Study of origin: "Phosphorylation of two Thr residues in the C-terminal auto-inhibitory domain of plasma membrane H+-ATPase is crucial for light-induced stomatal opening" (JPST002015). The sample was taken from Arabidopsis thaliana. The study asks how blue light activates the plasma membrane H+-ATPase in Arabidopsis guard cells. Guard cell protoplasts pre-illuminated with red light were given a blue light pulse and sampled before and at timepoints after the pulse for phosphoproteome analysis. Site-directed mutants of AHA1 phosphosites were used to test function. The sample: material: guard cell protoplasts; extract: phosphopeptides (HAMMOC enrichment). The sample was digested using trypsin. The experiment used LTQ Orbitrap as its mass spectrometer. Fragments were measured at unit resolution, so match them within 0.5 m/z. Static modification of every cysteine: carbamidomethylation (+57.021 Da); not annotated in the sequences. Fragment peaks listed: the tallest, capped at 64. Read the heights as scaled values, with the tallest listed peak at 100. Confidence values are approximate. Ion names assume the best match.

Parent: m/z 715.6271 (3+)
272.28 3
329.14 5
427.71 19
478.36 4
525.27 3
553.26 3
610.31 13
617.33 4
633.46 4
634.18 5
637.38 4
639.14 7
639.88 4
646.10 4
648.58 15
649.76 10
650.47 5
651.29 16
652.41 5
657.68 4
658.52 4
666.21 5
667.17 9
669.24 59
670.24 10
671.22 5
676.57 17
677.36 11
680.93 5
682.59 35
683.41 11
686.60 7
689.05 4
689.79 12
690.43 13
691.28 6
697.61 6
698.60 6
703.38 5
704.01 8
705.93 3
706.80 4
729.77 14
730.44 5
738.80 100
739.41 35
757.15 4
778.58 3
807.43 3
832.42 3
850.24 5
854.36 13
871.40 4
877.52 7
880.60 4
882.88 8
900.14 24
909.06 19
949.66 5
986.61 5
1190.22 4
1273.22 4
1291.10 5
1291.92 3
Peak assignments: [(272.28, "y2"), (610.31, "y6"), (854.36, "y8"), (427.71, "y8²⁺"), (648.58, "y12²⁺"), (738.80, "y13²⁺"), (880.60, "y16²⁺"), (909.06, "y17²⁺"), (329.14, "b3"), (669.24, "b7"), (850.24, "b8"), (689.79, "y13-H3PO4²⁺"), (729.77, "y13-H2O²⁺"), (900.14, "y17-H2O²⁺"), (651.29, "b7-H2O"), (682.59, "precursor-H3PO4³⁺"), (652.41, "b7-H2O iso1"), (670.24, "b7 iso1")]
Leading candidate: NDVGPSVT(+79.97)PENTPFGGGS(+79.97)PR
Probability: 98%
PTMs: phosphorylation on T8 and phosphorylation on S18
Error: -0.8 ppm
Share of listed intensity explained: 56%
Bonds covered: 7 of 19
Observed mass: 2143.859 Da